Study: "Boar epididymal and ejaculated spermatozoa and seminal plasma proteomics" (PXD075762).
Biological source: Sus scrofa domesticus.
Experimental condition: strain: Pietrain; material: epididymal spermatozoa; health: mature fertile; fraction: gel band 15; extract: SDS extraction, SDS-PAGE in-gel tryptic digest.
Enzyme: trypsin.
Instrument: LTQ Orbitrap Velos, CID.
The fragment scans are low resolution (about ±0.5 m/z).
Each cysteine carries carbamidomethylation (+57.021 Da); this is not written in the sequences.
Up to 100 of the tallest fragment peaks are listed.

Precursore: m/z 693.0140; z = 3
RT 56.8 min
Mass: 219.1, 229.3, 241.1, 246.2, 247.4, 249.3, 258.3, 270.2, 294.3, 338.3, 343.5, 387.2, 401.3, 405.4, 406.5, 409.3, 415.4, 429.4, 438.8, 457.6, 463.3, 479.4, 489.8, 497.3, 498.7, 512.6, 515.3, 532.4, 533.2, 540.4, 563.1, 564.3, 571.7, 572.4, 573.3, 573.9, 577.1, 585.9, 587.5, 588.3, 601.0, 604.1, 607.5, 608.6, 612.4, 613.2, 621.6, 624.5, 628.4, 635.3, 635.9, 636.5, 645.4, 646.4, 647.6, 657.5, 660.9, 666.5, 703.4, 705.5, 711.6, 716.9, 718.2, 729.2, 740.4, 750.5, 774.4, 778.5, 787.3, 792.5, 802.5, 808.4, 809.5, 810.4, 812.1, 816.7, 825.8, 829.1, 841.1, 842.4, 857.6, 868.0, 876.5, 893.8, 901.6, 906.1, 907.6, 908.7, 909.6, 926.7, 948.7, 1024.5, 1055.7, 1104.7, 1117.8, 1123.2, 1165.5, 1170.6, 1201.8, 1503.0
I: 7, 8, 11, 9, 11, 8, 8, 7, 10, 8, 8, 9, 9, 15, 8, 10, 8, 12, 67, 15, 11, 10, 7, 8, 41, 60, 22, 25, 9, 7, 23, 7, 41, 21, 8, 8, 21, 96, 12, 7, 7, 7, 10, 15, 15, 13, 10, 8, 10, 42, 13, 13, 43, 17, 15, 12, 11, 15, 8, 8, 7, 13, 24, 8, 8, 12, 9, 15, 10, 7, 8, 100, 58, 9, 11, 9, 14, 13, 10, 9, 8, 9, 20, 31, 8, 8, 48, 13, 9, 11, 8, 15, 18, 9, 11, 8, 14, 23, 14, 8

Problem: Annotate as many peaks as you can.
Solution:
- 532.4: y4
- 645.4: y5 +L
- 808.4: y6 +Y
- 907.6: y7 +V
- 1201.8: y9 +FF
- 893.8: y13²⁺
- 876.5: b7
- 438.8: b7²⁺
- 512.6: b8²⁺ +F
- 1170.6: b9 +F
- 585.9: b9²⁺
- 635.3: b10²⁺ +V
- 716.9: b11²⁺ +Y
- 901.6: b14²⁺ +LQQ
- 258.3: y2-H2O
- 387.2: y3-NH3
- 515.3: y4-NH3
- 533.2: y4 isotope
- 646.4: y5 isotope
- 809.5: y6 isotope
- 908.7: y7 isotope

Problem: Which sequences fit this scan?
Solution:
1. SGFHRYQFFVYLQQEK (confidence 99%)

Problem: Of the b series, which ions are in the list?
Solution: b7, b8, b9, b10, b11 and b14.